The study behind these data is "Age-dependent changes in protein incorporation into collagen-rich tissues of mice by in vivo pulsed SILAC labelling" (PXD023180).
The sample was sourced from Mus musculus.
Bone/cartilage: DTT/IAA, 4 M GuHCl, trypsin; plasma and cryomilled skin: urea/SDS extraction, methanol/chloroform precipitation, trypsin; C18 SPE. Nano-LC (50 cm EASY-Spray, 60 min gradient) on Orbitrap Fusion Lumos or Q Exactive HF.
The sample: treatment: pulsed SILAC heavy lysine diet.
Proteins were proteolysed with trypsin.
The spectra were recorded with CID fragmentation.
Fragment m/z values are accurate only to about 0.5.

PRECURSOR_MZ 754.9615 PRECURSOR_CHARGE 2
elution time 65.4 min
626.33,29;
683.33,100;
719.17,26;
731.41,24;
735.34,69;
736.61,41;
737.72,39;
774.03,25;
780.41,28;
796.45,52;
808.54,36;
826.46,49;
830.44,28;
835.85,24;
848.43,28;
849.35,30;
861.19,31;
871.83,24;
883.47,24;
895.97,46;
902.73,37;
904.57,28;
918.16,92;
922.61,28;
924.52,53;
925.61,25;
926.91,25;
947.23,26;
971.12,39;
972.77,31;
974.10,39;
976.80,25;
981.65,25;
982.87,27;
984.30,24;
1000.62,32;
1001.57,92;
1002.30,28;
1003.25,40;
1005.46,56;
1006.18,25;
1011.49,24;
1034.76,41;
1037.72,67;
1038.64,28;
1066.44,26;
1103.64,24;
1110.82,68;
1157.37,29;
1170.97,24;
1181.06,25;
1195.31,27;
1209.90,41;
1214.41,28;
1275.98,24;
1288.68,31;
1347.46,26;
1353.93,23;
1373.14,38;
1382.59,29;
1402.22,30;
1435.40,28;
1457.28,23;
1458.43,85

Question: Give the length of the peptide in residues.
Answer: The peptide has 14 residues.

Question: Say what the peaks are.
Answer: 626.33 [y5]; 683.33 [y6 +G]; 796.45 [y7 +L]; 924.52 [y8 +Q]; 1037.72 [y9 +L]; 826.46 [b8]; 883.47 [b9 +G]; 925.61 [y8 13C]; 1038.64 [y9 13C]

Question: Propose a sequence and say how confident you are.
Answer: VVSSVLQLGNIVFK[+6.0201], 0.99

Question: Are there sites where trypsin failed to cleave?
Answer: Missed sites: 0.